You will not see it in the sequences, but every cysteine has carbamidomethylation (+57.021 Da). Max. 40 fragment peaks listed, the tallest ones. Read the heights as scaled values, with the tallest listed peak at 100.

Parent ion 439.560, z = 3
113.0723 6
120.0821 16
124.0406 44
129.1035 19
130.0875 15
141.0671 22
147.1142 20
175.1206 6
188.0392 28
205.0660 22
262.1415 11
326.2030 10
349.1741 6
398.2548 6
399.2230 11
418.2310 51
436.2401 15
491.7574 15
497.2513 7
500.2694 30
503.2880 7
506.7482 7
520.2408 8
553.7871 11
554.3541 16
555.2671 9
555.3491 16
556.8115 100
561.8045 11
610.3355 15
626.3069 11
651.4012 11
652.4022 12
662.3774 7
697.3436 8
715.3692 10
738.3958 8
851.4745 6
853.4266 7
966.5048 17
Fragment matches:
* 147.1142 = y1 +K
* 262.1415 = y2 +D
* 503.2880 = y4 +QL
* 715.3692 = y6 +PD
* 436.2401 = y7++ +R
* 500.2694 = y8++ +Q
* 556.8115 = y9++ +L
* 205.0660 = b2 +GM[Oxidation]
* 129.1035 = y1-H2O
* 130.0875 = y1-NH3
* 491.7574 = y8-NH3++
* 141.0671 = b2-CH4SO
* 418.2310 = precursor-CH4SO+++
* 398.2548 = internal LQR
* 497.2513 = internal QRPD
Ranked matches:
#1 GM[Oxidation]LQRPDQLDK 0.90
Modified residues: oxidation on M2; Chemical formula: C54H93N17O19S; Calculated mass: 1315.6554 Da; Cleavages seen: 7 of 10; Protein: Exocyst complex component 3 (EXOC3, O60645); Residues: 18-28

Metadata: The analysed material came from Homo sapiens. Precursors were fragmented using HCD.